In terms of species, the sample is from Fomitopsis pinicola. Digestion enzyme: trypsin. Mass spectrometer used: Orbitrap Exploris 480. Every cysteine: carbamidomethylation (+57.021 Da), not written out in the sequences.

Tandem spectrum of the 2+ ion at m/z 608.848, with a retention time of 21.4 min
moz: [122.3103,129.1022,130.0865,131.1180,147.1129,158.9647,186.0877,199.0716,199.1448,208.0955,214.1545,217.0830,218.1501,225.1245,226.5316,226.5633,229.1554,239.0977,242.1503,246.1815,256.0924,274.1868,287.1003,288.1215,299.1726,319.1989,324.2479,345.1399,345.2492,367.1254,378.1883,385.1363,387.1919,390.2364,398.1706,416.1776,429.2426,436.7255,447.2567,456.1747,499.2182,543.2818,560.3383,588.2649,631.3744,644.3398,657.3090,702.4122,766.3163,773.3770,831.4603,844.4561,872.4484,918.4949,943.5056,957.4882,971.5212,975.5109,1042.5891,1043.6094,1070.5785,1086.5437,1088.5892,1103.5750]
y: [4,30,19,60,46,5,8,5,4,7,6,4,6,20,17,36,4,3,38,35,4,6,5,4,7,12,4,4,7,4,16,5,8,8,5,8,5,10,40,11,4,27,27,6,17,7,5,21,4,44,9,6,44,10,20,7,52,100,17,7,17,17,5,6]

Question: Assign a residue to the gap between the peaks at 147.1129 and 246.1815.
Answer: Gap 99.0686: valine (V), residue mass 99.0684.

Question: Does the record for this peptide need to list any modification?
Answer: Nope.

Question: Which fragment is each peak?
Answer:
m/z 129.1022: y1-H2O+
m/z 130.0865: y1-NH3+
m/z 147.1129: y1+
m/z 229.1554: y2-NH3+
m/z 246.1815: y2+
m/z 345.2492: y3+
m/z 378.1883: b7-H2O++
m/z 387.1919: b7++
m/z 436.7255: b8++
m/z 543.2818: b5+
m/z 644.3398: b6+
m/z 773.3770: b7+
m/z 844.4561: a8+
m/z 872.4484: b8+
m/z 971.5212: b9+
m/z 1042.5891: y10-H2O+
m/z 1070.5785: b10+

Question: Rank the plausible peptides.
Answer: RGTEVTEVVVK (secure, 99%)
Likely co-fragmented peptide: IQGSEAAIGATAK/2 at m/z 608.83, with y2+ 218.1501, b2+ 242.1503, b3+ 299.1726, y3+ 319.1989, y4+ 390.2364, y5+ 447.2567, y6+ 560.3383, y7+ 631.3744, y8+ 702.4122, y9+ 831.4603, y11+ 975.5109, y12+ 1103.5750